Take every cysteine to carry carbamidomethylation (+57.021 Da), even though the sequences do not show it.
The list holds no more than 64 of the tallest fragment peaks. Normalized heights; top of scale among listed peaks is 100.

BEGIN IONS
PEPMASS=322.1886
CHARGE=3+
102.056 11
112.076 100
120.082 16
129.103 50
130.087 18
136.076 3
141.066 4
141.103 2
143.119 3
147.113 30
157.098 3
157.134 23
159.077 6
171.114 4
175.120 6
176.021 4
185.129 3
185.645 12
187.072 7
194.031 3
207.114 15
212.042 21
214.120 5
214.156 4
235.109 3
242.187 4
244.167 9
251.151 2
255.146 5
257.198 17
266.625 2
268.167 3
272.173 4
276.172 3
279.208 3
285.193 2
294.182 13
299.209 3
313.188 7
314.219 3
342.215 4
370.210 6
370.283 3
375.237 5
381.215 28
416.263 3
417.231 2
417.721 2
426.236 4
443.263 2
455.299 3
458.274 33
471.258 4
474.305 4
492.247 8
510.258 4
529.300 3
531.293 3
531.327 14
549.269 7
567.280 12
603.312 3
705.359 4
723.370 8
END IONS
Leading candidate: LKGVGESFK
Confidence in the match: 0.99
Molecular formula: C44H73N11O13; Precursor mass error: +5.2 ppm; Cleavages seen: 8 of 8; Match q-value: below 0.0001; Taxon: Bos taurus; Order not fixed by the main ion series: none
Identified fragments: 102.06: imm(E) | 120.08: imm(F) | 129.10: y1-H2O | 130.09: y1-NH3 | 141.10: b3-H2O++ | 147.11: y1 | 214.12: int. GVG | 242.19: b2 | 276.17: y2-H2O | 285.19: int. KGV | 294.18: y2 | 299.21: b3 | 342.22: int. KGVG | 381.22: y3 | 417.23: y8-H2O++ | 417.72: y8-NH3++ | 426.24: y8++ | 455.30: b5 | 492.25: y4-H2O | 510.26: y4 | 549.27: y5-H2O | 567.28: y5 | 705.36: y7-H2O | 723.37: y7

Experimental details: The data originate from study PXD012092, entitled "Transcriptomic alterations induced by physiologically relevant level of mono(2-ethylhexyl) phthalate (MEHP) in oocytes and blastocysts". The sample was taken from Bos taurus. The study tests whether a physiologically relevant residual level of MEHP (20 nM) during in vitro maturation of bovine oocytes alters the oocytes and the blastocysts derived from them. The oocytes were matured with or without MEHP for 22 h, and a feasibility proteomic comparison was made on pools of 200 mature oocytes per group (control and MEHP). Experimental condition: material: in vitro matured oocytes (pool of 200). Proteolytic enzyme: trypsin. Analysis was carried out on Q Exactive.